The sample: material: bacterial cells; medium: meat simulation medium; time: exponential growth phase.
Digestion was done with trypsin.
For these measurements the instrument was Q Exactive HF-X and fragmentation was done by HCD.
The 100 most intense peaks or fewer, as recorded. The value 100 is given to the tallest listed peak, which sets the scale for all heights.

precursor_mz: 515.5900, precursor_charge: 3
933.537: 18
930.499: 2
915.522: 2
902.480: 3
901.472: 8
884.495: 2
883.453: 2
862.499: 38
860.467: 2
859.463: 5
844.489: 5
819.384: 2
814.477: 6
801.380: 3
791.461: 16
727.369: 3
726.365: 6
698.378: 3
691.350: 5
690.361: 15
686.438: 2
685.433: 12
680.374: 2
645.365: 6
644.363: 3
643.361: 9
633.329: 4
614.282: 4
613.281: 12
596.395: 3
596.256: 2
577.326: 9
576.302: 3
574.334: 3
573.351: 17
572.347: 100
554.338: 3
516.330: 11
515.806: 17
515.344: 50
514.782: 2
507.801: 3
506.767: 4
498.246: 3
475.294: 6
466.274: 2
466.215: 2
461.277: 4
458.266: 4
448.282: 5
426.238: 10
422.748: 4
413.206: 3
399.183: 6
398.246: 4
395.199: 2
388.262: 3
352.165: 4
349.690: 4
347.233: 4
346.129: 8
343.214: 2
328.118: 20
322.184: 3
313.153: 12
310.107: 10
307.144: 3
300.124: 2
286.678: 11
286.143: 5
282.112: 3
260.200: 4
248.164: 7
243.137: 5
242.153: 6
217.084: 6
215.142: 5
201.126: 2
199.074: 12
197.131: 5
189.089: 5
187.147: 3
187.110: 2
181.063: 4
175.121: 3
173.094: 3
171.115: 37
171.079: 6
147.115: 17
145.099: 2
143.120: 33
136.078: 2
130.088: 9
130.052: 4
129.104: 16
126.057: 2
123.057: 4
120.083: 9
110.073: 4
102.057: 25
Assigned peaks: 102.057: imm. E; 147.115: y1; 129.104: y1-H2O; 613.281: b5; 120.083: imm. F; 130.088: y1-NH3; 248.164: y2; 726.365: b6; 399.183: b3; 347.233: y3; 614.282: b5 M+1; 633.329: y6; 461.277: y4; 110.073: imm. H; 801.380: y8-H2O; 307.144: b5(2+); 576.302: y5; 727.369: b6 M+1; 596.256: b5-NH3
Possible identities:
1. FNHVDLEGGDNVTK	0.90
Error: +13.9 ppm | Bond coverage: 9 of 13 | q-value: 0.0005 | Order not fixed by the main ion series: F1-H3, V4-D5, E7-G8
Likely also present: ESELPSGAIK [z=2] - 217.084: b2; 260.200: y2; 346.129: b3; 388.262: y4; 475.294: y5; 572.347: y6; 685.433: y7; 814.477: y8